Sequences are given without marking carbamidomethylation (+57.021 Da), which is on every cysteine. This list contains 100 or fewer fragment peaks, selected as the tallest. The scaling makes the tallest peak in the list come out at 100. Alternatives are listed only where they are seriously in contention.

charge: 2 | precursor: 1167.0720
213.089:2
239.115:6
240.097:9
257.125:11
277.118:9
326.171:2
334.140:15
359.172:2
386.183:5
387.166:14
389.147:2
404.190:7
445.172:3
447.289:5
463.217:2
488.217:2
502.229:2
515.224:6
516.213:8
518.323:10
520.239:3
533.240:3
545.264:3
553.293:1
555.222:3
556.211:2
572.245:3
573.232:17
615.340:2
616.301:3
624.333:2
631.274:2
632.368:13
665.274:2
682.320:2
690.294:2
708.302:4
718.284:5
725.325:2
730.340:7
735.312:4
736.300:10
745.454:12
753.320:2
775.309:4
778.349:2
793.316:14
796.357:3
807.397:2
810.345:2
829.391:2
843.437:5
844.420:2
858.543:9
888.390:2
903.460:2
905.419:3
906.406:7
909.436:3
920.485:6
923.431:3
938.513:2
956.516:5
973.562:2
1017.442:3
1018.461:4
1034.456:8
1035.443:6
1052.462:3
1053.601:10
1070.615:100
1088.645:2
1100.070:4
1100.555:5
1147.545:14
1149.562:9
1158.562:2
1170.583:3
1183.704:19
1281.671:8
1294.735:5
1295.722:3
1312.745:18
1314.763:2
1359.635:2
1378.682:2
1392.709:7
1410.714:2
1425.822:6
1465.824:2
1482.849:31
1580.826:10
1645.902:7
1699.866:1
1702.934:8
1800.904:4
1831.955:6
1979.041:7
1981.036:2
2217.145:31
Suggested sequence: QQFEGYGLEIPDILNAS[Phospho]NLK[Label:2H(4)]
P(correct): 99%
Competing matches: none close
Formula: C101H154[2H]4N25O36P
Monoisotopic mass: 2332.1290 Da
Mass error: +0.2 ppm
Matched intensity: 77%
Backbone bonds with an ion: 12 of 19
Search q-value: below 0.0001
Measured neutral mass: 2332.129 Da
Annotated peaks:
- 1070.615: y10-H3PO4
- 1482.849: y14-H3PO4
- 1183.704: y11-H3PO4
- 1312.745: y12-H3PO4
- 573.232: b5-NH3
- 334.140: int. FEG
- 1147.545: b10-H2O
- 793.316: b7-NH3
- 387.166: b3-NH3
- 632.368: y6-H3PO4
- 745.454: y7-H3PO4
- 257.125: b2
- 736.300: b6-NH3
- 1580.826: y14
- 518.323: y5-H3PO4
- 858.543: y8-H3PO4
- 277.118: int. FE
- 240.097: b2-NH3
- 1034.456: b9-H2O
- 1281.671: y11
- 1702.934: y16-H3PO4
- 516.213: b4-NH3
- 1645.902: y15-H3PO4
- 906.406: b8-NH3
- 1392.709: y12-H2O
- 404.190: b3
- 730.340: y6
- 1979.041: y18-H3PO4
- 1831.955: y17-H3PO4
- 515.224: b4-H2O
- 1425.822: y13-H3PO4
- 1035.443: b9-NH3
- 239.115: b2-H2O
- 447.289: y4-H3PO4
- 843.437: y7
- 956.516: y8
- 386.183: b3-H2O
- 1800.904: y16
- 735.312: b6-H2O
- 1052.462: b9
- 905.419: b8-H2O
- 545.264: y4
- 923.431: b8
- 616.301: y5
- 572.245: b5-H2O
- 533.240: b4
- 624.333: int. PDILNA
- 326.171: int. IPD
- 753.320: b6
- 1158.562: precursor-NH3++
- 938.513: y8-H2O
- 1410.714: y12
- 725.325: a6
- 810.345: b7
- 973.562: y9-H3PO4
- 1359.635: b12-H2O
- 463.217: int. YGLE
- 213.089: int. PD
- 1699.866: b15-H2O

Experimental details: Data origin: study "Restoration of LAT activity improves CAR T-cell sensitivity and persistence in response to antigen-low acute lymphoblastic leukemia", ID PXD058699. The sample is from Homo sapiens. The protein sample was treated with trypsin for digestion. Instrument for these spectra: Q Exactive HF-X. The peak lists were processed by MaxQuant, which moves fragments of known charge to their 1+ m/z.